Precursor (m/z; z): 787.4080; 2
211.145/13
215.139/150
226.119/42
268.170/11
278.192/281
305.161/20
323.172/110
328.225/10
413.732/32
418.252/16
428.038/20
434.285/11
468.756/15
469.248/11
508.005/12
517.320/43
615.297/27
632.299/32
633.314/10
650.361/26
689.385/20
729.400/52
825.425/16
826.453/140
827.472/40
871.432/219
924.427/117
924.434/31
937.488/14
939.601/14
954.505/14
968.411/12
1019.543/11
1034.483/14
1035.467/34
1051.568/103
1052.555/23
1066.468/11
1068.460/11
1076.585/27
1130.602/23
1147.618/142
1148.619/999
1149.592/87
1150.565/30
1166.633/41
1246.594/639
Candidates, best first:
* TLIPPQPPDVAS[+79.9663]PR[+6.0201], probability 99%
PTMs: phosphorylation on S12 and a heavy SILAC label on R14
Bond coverage: 5 of 13
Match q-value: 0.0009
Taxon: Homo sapiens
Neutral mass: 1572.801 Da
Peak identities:
211.145/13 int. IP
215.139/150 b2
226.119/42 int. PQ
268.170/11 unknown
278.192/281 y2
305.161/20 unknown
323.172/110 int. PPQ
328.225/10 b3
413.732/32 y8-H3PO4²⁺
418.252/16 y4-H3PO4
428.038/20 unknown
434.285/11 unknown
468.756/15 unknown
469.248/11 unknown
508.005/12 unknown
517.320/43 y5-H3PO4
615.297/27 y5
632.299/32 unknown
633.314/10 unknown
650.361/26 unknown
689.385/20 unknown
729.400/52 y7-H3PO4
825.425/16 unknown
826.453/140 y8-H3PO4
827.472/40 b8-NH3
871.432/219 unknown
924.427/117 y8
924.434/31 unknown
937.488/14 unknown
939.601/14 unknown
954.505/14 y9-H3PO4
968.411/12 unknown
1019.543/11 unknown
1034.483/14 y9-H2O
1035.467/34 y9-NH3
1051.568/103 y10-H3PO4
1052.555/23 unknown
1066.468/11 unknown
1068.460/11 unknown
1076.585/27 unknown
1130.602/23 unknown
1147.618/142 unknown
1148.619/999 y11-H3PO4
1149.592/87 unknown
1150.565/30 unknown
1166.633/41 unknown
1246.594/639 y11

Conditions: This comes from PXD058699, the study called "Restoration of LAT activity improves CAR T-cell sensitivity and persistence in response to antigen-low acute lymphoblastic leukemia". The sample analysed here came from Homo sapiens. Protease used: trypsin. Instrument for these spectra: Q Exactive HF-X. Fragment peaks have been charge-reduced to 1+ wherever their charge could be determined.